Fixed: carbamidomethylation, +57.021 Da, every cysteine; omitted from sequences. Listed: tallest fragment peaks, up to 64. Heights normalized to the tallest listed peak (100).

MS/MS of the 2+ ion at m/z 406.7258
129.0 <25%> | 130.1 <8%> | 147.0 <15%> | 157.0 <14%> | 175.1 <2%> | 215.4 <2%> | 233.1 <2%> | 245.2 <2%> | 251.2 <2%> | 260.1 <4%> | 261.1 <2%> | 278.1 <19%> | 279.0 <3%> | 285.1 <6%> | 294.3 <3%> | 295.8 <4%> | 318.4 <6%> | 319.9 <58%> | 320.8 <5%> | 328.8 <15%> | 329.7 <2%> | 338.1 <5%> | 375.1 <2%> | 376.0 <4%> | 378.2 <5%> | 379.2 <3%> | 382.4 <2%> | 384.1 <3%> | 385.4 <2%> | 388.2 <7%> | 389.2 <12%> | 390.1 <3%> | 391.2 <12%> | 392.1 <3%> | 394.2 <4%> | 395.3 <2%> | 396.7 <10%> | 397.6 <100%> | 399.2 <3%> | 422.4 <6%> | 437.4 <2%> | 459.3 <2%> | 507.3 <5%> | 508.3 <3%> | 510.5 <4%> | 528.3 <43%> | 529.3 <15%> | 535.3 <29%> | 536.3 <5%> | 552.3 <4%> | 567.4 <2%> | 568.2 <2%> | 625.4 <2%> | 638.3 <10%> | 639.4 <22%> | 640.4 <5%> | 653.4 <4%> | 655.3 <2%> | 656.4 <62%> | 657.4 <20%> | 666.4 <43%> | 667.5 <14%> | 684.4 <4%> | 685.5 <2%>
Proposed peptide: GVQHLMK
Chance of being right: 0.99
Elemental formula: C35H61N11O9S
Theoretical neutral mass: 811.4374 Da
Error: -0.5 ppm
Bond coverage: 6 of 6
Protein's organism: Thermaerobacillus caldiproteolyticus
Observed mass: 811.437 Da
Residues whose order the peaks leave open: none
Marked peaks:
129.0 a2 or y1-H2O
147.0 y1
157.0 b2
260.1 y2-H2O
278.1 y2
285.1 b3
328.8 y5 2+
378.2 y6 2+
391.2 y3
392.1 y3 isotope
394.2 a4
397.6 precursor-H2O 2+
507.3 a5
528.3 y4
529.3 y4 isotope
535.3 b5
536.3 b5 isotope
638.3 a6 or y5-H2O
639.4 y5-NH3
640.4 y5-NH3 isotope
656.4 y5
657.4 y5 isotope
666.4 b6
667.5 b6 isotope

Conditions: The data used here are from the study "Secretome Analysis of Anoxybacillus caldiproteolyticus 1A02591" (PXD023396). Taxon: Thermaerobacillus caldiproteolyticus. The sample: strain: 1A02591; material: culture supernatant (secretome); medium: casein medium (0.3% casein, 0.2% yeast extract, artificial seawater, pH 7.5); time: 12 h growth at 55°C; extract: TCA/acetone precipitated proteins, trypsin digest; genome: JAEILW000000000. Cleaved with trypsin. Instrument = LTQ Orbitrap Elite; fragmentation = CID. Fragments were measured at unit resolution, so match them within 0.5 m/z.